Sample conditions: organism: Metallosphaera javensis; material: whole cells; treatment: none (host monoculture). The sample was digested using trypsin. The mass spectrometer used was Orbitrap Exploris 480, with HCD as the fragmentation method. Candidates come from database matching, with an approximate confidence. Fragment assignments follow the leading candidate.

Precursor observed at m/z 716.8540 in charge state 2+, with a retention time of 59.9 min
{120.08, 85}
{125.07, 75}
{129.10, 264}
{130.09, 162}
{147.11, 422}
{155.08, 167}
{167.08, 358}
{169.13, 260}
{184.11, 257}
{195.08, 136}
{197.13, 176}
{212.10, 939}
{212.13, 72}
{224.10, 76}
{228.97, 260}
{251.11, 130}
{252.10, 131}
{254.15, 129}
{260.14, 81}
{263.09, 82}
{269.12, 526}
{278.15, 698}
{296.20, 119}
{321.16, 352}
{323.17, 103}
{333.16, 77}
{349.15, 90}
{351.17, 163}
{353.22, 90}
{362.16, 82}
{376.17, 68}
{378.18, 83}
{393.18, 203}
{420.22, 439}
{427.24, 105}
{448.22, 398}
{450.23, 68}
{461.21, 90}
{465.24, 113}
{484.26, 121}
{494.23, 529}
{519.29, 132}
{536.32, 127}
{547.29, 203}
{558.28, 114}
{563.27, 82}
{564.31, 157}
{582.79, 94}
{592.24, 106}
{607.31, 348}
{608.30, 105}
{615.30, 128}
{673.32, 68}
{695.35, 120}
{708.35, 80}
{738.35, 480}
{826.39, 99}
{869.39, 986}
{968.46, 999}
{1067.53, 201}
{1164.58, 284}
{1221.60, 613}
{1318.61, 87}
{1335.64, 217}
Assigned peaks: 968.46 is y8 | 869.39 is y7 | 212.10 is b2 | 278.15 is y2 | 1221.60 is y11 | 494.23 is y4 | 269.12 is b3 | 738.35 is y6 | 147.11 is y1 | 448.22 is b5-NH3 | 607.31 is y5 | 1164.58 is y10 | 129.10 is y1-H2O | 169.13 is PV-CO internal | 184.11 is a2 | 1335.64 is y12 | 393.18 is y3 | 547.29 is b6-NH3 | 1067.53 is y9 | 197.13 is PV internal | 155.08 is GP internal | 130.09 is y1-NH3 | 564.31 is b6 | 195.08 is b2-NH3 | 252.10 is b3-NH3 | 251.11 is b3-H2O | 254.15 is GPV internal | 536.32 is a6 | 695.35 is b7 | 296.20 is PVV internal | 465.24 is b5 | 427.24 is PVVM internal | 826.39 is b8 | 582.79 is y10²⁺ | 349.15 is b4-NH3 | 353.22 is GPVV internal | 1318.61 is y12-NH3 | 362.16 is VMM internal | 263.09 is MM internal | 260.14 is y2-H2O | 708.35 is precursor-NH3²⁺ | 376.17 is MMI internal
Peptide call: PNGPVVMMITDMK
Confidence in the match: near certain, 99%
Molecular formula: C61H105N15O18S3
Precursor mass error: +0.7 ppm
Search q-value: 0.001
Observed mass: 1431.693 Da
Termini: one end was not made by the enzyme